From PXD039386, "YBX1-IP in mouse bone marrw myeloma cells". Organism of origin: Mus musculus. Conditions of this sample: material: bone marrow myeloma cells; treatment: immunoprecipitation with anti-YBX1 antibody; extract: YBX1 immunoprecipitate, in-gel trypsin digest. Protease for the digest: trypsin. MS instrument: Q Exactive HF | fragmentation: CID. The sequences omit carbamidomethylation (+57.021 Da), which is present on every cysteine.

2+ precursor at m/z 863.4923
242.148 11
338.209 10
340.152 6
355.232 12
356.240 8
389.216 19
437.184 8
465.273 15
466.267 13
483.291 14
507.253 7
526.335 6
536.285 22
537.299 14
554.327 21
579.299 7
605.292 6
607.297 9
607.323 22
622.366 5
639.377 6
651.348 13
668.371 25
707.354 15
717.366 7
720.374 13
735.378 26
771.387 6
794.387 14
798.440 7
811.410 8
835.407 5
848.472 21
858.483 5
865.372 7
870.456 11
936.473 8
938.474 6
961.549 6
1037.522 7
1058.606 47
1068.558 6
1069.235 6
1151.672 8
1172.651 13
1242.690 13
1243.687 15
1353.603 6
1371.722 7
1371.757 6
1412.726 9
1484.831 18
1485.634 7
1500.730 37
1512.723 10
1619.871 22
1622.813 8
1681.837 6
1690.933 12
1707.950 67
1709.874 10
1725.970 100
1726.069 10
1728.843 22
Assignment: QIQLAQKLEIM[Oxidation]RQ[Ammonia-loss]K
Confidence: 15%
Close rivals: QIQLAQ[Ammonia-loss]KLEIM[Oxidation]RQK [15%]
The peaks do not settle the modification site.
Measured neutral mass: 1724.970 Da
Identified fragments for the leading candidate: 242.148 (b2), 465.273 (b4-H2O), 466.267 (b4-NH3), 483.291 (b4), 526.335 (a5), 537.299 (b5-NH3), 554.327 (b5), 1172.651 (y9), 1243.687 (y10), 1484.831 (y12), 1725.970 (parent)